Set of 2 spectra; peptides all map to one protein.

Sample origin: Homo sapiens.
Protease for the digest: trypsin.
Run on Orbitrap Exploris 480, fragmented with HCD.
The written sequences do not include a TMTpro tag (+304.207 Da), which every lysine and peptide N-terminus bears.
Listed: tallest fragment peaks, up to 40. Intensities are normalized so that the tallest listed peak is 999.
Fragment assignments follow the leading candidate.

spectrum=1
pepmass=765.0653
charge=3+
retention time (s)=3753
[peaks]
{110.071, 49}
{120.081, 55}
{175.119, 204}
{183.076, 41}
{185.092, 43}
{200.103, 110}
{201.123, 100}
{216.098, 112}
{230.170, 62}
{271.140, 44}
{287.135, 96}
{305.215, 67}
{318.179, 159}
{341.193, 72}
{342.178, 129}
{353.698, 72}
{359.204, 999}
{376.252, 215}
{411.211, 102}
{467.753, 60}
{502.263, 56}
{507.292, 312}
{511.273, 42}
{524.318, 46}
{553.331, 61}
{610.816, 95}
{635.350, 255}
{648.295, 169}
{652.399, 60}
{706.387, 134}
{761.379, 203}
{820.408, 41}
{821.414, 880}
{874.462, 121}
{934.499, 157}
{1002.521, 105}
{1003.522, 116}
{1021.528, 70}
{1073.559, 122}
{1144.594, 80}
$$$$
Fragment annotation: 175.119: y1 +R | 359.204: y3 +PS | 648.295: y6 +SSD | 761.379: y7 +L | 874.462: y8 +I | 1002.521: y9 +Q | 1073.559: y10 +A | 1144.594: y11 +A | 376.252: b1 +A | 507.292: b2 +M | 635.350: b3 +Q | 706.387: b4 +A | 821.414: b5 +D | 934.499: b6 +I | 1021.528: b7 +S | 341.193: y3-H2O | 342.178: y3-NH3 | 1003.522: b7-H2O | 185.092: int PS | 200.103: int QA | 201.123: int IS | 216.098: int SQ | 271.140: int QAA | 287.135: int SQA | 305.215: cleaved tag
Assignment: AMQADISQAAQILSSDPSR, 99%

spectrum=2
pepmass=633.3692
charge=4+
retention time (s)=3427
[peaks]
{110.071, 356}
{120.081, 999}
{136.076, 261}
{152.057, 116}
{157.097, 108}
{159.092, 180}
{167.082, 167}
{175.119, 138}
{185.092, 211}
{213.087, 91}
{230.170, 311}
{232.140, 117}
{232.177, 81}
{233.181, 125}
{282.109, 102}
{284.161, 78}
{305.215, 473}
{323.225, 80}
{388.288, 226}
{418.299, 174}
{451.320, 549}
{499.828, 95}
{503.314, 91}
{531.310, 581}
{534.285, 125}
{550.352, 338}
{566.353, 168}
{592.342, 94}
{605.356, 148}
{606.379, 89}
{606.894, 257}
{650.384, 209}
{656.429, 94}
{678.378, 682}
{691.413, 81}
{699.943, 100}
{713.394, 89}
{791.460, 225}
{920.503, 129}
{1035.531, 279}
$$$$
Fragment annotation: 451.320: y1 +K | 566.353: y2 +D | 499.828: y3++ +K | 550.352: y4++ +T | 606.894: y5++ +L | 656.429: y6++ +V | 699.943: y7++ +S | 531.310: b2 +PE | 678.378: b3 +F | 791.460: b4 +L | 920.503: b5 +E | 1035.531: b6 +D | 503.314: a2 | 650.384: a3 | 157.097: int PS-CO | 167.082: int PS-H2O | 185.092: int PS | 213.087: int DP | 284.161: int PSV | 120.081: immonium F | 305.215: cleaved tag
Assignment: PEFLEDPSVLTKDK, 99%

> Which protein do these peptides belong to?
Lamina-associated polypeptide 2, isoform alpha (TMPO, P42166).

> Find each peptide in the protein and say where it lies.
PEFLEDPSVLTKDK (2-15), AMQADISQAAQILSSDPSR (592-610).

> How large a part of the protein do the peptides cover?
33 of the 694 residues, or 5%.